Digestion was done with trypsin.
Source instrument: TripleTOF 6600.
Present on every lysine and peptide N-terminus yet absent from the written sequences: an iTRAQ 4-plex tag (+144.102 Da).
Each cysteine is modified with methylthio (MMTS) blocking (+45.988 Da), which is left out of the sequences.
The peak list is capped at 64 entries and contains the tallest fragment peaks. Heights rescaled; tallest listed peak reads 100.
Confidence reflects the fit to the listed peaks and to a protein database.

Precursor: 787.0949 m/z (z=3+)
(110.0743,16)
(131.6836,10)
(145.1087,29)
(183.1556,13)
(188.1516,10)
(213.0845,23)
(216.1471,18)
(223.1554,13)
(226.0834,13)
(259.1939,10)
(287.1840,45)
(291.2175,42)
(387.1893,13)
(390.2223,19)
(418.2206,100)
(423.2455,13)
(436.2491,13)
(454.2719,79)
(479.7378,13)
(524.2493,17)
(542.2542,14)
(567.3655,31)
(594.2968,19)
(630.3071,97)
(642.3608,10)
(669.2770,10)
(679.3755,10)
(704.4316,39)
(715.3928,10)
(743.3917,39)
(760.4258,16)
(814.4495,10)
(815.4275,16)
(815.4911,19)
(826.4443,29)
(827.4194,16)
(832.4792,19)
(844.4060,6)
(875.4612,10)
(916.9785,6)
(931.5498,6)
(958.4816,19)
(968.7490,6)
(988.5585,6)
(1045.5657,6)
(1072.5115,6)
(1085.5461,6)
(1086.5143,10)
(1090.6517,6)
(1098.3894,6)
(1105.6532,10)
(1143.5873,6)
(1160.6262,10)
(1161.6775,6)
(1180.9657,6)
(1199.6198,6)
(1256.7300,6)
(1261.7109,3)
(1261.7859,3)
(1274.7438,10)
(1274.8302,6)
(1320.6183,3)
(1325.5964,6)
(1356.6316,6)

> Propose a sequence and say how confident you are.
1) AAMPDITNQLASAVQHIYK (99%)

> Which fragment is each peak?
291.2175 (y1) | 454.2719 (y2) | 567.3655 (y3) | 704.4316 (y4) | 832.4792 (y5) | 931.5498 (y6) | 216.1471 (b1) | 287.1840 (b2) | 418.2206 (b3) | 630.3071 (b5) | 743.3917 (b6) | 958.4816 (b8) | 1199.6198 (b10) | 1256.7300 (y10-NH3) | 188.1516 (a1) | 715.3928 (a6) | 145.1087 (whole tag)